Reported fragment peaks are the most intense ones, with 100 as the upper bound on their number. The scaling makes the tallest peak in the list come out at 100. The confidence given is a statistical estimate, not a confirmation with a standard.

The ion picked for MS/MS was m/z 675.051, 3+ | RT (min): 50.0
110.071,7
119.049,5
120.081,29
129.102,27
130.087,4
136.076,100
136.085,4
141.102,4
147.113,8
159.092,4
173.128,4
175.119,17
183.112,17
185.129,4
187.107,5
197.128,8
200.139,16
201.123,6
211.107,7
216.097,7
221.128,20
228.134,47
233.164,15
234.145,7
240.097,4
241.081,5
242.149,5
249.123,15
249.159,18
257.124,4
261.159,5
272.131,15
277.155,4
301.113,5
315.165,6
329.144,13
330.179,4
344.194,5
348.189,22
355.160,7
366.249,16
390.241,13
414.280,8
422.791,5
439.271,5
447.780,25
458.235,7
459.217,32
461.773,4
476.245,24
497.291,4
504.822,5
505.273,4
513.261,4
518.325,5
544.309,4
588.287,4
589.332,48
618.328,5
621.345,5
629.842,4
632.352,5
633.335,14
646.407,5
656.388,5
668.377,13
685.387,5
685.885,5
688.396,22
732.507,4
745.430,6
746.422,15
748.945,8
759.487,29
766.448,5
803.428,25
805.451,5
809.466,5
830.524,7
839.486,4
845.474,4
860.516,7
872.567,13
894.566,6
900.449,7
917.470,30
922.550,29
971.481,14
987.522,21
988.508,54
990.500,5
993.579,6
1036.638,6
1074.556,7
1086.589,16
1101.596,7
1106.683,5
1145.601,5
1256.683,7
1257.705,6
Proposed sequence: RKLTFLYLANDVIQNSK (high)
Modifications: none | Elemental formula: C92H151N25O26 | Monoisotopic mass: 2022.1262 Da | Cleavages seen: 12 of 16 | Residues the ladder does not order: R1-F5
What each peak is: y1 147.113; y2 234.145; y3 348.189; y4 476.245; y5 589.332; y6 688.396; y7 803.428; y8 917.470; y9 988.508; y10 1101.596; b5 646.407; b6 759.487; b7 922.550; b7(2+) 461.773; b8(2+) 518.325; b9 1106.683; b11(2+) 668.377; y1-H2O 129.102; y1-NH3 130.087; y3-H2O 330.179; y4-H2O 458.235; y4-NH3 459.217; y8-NH3 900.449; y9-NH3 971.481; LA internal 185.129; TF-CO internal 221.128; FL-CO internal 233.164; IQ internal 242.149; TF internal 249.123; LY-CO internal 249.159; FL internal 261.159; LY internal 277.155; AND internal 301.113; NDV internal 329.144; LYL internal 390.241; immonium F 120.081; immonium Y 136.076

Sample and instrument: In terms of species, the sample is from Homo sapiens. The data were collected using HCD fragmentation.